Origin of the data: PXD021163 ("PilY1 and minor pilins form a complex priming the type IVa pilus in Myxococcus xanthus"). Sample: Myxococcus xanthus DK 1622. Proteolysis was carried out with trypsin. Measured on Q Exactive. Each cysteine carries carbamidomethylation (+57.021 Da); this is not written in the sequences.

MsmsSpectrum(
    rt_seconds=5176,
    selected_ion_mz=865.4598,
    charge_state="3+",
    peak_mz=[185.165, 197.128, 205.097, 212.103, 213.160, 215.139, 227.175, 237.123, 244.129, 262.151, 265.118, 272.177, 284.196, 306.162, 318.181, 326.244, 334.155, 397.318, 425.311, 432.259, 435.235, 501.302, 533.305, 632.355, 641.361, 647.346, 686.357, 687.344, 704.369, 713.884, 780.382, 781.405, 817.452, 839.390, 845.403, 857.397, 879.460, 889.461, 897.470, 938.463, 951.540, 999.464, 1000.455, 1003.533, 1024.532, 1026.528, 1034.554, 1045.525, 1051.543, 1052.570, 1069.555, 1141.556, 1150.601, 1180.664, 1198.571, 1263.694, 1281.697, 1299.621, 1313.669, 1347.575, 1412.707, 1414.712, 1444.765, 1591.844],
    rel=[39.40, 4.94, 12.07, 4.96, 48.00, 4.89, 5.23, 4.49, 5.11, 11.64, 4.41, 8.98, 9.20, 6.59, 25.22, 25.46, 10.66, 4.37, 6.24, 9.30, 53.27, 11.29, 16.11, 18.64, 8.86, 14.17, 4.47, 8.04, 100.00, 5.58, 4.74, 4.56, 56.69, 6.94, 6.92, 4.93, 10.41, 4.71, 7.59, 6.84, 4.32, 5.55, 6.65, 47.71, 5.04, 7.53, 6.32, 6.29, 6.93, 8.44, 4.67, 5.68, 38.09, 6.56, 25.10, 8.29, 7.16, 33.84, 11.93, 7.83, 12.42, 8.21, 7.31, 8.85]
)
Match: VLLVDKPDATQTYFWIGNTGISR [very high]
Mods: none
Elemental formula: C119H184N30O35
Calculated monoisotopic mass: 2593.3540 Da
Mass error: +1.4 ppm
Intensity explained: 63%
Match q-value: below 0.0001
Neutral mass: 2593.358 Da
Order not shown by the fragments: V1-L2, D5-A9, T10-Q11, G20-I21, S22-R23
What each peak is: a2 185.17, b2 213.16, internal LL 227.18, internal TY-CO 237.12, internal DK 244.13, y2 262.15, internal TY 265.12, internal FW-CO 306.16, b3 326.24, internal FW 334.16, a4 397.32, b4 425.31, y4 432.26, y5 533.31, b12-H2O++ 632.36, b12++ 641.36, y6 647.35, y7-H2O 686.36, y7-NH3 687.34, y7 704.37, b13-H2O++ 713.88, y8 817.45, b15++ 889.46, b9 951.54, y9 1003.53, y10 1150.60, b11 1180.66, b12-H2O 1263.69, b12 1281.70, y11 1313.67, y12 1414.71, b13 1444.77, b14 1591.84